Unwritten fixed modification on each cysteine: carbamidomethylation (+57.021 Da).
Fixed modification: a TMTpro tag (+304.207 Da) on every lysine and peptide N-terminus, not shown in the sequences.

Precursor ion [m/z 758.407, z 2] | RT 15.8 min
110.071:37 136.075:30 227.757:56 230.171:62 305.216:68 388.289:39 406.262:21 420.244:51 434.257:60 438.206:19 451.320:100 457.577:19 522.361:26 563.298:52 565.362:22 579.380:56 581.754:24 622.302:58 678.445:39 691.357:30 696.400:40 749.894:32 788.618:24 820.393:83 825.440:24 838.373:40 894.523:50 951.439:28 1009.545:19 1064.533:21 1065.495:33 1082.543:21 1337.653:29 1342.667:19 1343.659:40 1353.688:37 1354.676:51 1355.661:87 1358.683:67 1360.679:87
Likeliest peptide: EEQEMNK
Reliability: 90%
Not ruled out: n/a
Theoretical neutral mass: 1514.7896 Da; Intensity explained: 37%; Backbone bonds with an ion: 6 of 6; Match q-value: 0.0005; Order not shown by the fragments: none
Interpreted peaks: 305.216 [intact tag]; 406.262 [a1]; 434.257 [b1]; 451.320 [y1]; 563.298 [b2]; 565.362 [y2]; 691.357 [b3]; 696.400 [y3]; 749.894 [parent-17^2]; 820.393 [b4]; 825.440 [y4]; 951.439 [b5]; 1064.533 [y6-18]; 1065.495 [b6]; 1082.543 [y6]

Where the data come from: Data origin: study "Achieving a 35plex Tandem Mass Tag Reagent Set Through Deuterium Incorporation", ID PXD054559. The specimen is from Homo sapiens. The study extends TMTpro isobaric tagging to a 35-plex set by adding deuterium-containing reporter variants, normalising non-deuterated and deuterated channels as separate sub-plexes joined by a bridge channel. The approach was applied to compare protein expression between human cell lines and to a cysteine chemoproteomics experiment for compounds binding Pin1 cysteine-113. Recorded for this sample: material: cells. Digest: trypsin. Method used for fragmentation: HCD.